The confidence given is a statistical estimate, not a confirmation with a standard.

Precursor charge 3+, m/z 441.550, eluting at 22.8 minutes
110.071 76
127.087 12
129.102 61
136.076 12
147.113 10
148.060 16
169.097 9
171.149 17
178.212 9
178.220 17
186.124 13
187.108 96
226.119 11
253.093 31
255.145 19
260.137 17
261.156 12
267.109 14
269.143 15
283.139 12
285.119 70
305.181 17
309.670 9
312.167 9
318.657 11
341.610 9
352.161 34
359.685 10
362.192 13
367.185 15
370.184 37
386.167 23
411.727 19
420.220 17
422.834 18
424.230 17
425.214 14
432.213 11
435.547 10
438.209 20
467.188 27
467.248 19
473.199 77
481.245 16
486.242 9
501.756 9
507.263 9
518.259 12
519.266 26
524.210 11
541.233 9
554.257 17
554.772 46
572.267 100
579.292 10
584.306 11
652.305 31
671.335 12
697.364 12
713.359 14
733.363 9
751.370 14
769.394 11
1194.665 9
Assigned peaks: 110.071 = imm. H, 148.060 = y1, 186.124 = GK internal, 187.108 = a2, 253.093 = HD internal, 267.109 = y2-18, 285.119 = y2, 352.161 = b3, 367.185 = b7-18^2, 370.184 = y10^3, 386.167 = y3, 420.220 = y8-17^2, 425.214 = VSTH internal, 435.547 = precursor-18^3, 438.209 = HDGK internal, 467.188 = b4, 473.199 = y4, 486.242 = y9^2, 524.210 = b5, 554.257 = y5-18, 554.772 = y10^2, 572.267 = y5, 579.292 = b11-18^2, 652.305 = b6, 671.335 = y6, 733.363 = b7-18, 751.370 = b7
Peptide call: DVHDGKVVSTHE 99%
Modifications: none
Molecular formula: C55H87N17O21
Monoisotopic mass: 1321.6262 Da
Bonds covered: 10 of 11
From protein: Keratin, type I cytoskeletal 14 (KRT14, P02533)
Species: Homo sapiens
Residues the ladder does not order: D1-V2

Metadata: Sample origin: Homo sapiens. Sample details: extract: HLA-I bound peptides (immunoprecipitation). Digestion enzyme: none used. MS2 spectra: HCD, acquired on Orbitrap Fusion Lumos.